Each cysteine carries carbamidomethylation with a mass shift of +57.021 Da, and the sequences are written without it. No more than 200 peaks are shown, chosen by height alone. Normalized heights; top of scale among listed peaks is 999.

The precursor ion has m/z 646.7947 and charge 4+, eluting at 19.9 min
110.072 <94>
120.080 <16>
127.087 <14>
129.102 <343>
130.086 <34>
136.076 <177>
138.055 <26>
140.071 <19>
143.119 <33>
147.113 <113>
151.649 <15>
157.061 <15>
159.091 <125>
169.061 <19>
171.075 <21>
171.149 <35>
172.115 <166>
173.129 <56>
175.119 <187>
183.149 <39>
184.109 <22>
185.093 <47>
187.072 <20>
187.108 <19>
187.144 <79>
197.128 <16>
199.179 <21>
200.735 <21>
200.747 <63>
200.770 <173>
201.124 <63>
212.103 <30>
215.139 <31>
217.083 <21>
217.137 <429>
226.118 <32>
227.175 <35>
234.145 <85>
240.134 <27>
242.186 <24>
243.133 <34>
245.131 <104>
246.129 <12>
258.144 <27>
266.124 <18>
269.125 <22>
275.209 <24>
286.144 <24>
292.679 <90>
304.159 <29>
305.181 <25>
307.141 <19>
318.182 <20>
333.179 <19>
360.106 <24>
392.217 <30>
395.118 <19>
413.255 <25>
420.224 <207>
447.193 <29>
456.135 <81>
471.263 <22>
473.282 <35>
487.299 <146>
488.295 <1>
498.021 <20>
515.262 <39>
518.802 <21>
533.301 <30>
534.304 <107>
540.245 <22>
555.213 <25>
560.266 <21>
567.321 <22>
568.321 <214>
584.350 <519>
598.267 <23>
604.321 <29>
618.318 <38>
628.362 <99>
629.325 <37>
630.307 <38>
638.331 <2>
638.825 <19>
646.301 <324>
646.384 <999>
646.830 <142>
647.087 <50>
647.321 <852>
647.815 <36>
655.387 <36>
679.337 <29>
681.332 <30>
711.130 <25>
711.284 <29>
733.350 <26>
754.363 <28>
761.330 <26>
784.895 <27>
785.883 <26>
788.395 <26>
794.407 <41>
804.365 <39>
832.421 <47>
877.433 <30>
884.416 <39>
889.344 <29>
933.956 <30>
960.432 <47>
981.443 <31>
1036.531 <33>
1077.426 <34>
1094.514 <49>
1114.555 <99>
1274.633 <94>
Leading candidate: MLEGGDDVMEHQQGSGGSNAPPSKR
Est. probability: 90%
Chemical formula: C103H166N34O40S2 | Precursor mass error: +2.1 ppm | Explained intensity: 24% | Bond coverage: 9 of 24 | Precursor neutral mass: 2583.150 Da
Fragment assignments: H immonium = 110.072, y1 = 175.119, a2 = 217.137, b2 = 245.131, y5++ = 292.679, y8-NH3++ = 420.224, y4 = 487.299, y5-NH3 = 567.321, y5 = 584.350, y6 = 655.387, y15++ = 754.363, y17++ = 884.416, y18++ = 933.956, b10 = 1077.426, y12 = 1114.555

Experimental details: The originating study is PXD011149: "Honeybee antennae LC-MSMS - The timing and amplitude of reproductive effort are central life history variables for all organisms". Sample from Apis mellifera. The study asks why honey bees selected for royal jelly production raise far more queens, focusing on sensory differences in nurse bees. Antennal proteomes of nurse bees from unselected Italian bees and royal jelly bees (3 colonies each) were compared by label-free quantification. Digest: trypsin. MS instrument: Q Exactive.